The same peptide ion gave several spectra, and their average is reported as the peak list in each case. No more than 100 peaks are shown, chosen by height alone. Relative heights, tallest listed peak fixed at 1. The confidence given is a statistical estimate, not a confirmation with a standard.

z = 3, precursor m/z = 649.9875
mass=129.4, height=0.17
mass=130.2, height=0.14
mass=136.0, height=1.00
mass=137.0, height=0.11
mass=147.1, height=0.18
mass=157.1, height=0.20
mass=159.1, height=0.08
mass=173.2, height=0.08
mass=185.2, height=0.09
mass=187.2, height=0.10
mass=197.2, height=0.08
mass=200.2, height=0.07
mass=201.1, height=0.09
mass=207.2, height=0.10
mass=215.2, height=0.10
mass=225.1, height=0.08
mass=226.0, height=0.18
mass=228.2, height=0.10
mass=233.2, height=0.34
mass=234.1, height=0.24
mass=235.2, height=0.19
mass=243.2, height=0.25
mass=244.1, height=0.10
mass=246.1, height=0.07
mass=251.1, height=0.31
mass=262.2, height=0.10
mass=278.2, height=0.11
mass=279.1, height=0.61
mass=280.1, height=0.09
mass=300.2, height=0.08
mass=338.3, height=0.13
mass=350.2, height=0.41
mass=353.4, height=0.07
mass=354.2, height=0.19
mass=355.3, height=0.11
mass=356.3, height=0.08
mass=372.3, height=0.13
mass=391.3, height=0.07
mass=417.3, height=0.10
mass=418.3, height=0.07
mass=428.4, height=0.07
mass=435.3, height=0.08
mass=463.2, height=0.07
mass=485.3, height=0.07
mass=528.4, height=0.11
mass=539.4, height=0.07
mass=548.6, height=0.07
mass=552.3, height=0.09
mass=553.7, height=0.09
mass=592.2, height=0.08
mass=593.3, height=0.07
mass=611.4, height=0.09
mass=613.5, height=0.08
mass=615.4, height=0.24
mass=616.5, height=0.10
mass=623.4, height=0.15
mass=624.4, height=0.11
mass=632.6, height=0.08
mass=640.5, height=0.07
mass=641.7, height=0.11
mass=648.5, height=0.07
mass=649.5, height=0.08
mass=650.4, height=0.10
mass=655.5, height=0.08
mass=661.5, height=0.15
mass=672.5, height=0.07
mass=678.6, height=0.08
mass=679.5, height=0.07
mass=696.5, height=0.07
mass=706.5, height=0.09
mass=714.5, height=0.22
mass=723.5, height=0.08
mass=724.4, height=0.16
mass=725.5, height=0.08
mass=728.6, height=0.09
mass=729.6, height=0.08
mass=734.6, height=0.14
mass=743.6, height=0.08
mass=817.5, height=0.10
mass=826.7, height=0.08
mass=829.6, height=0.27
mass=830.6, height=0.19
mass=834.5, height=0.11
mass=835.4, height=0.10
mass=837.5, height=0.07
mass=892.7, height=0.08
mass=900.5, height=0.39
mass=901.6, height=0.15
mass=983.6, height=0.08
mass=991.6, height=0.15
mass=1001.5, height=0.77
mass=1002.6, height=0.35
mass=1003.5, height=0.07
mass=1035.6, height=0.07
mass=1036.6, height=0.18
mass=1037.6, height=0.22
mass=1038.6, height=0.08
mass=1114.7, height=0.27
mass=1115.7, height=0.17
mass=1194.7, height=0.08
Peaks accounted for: 136.0 [immonium Y]; 1001.5 [y9]; 279.1 [b2]; 350.2 [b3]; 900.5 [y8]; 1002.6 [y9 13C]; 251.1 [a2]; 1114.7 [y10]; 829.6 [y7]; 615.4 [y5]; 714.5 [y6]; 147.1 [y1]; 1115.7 [y10 13C]; 528.4 [y4]; 834.5 [b7]; 278.2 [y2]; 616.5 [y5 13C]; 706.5 [b6]; 435.3 [a4]; 592.2 [b5]; 743.6 [y13++]; 983.6 [y9-H2O]; 696.5 [y6-H2O]; 391.3 [y3]; 463.2 [b4]
Peptide candidates:
1. YDAIENQLTADVSHLMK (99%)
PTMs: none | Chemical formula: C84H134N22O29S | Share of listed intensity explained: 43% | Cleavages seen: 15 of 16 | Residues the ladder does not order: Y1-D2

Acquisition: Source species: Zea mays. The peptide ions were fragmented by HCD. The fragment scans are low resolution (about ±0.5 m/z).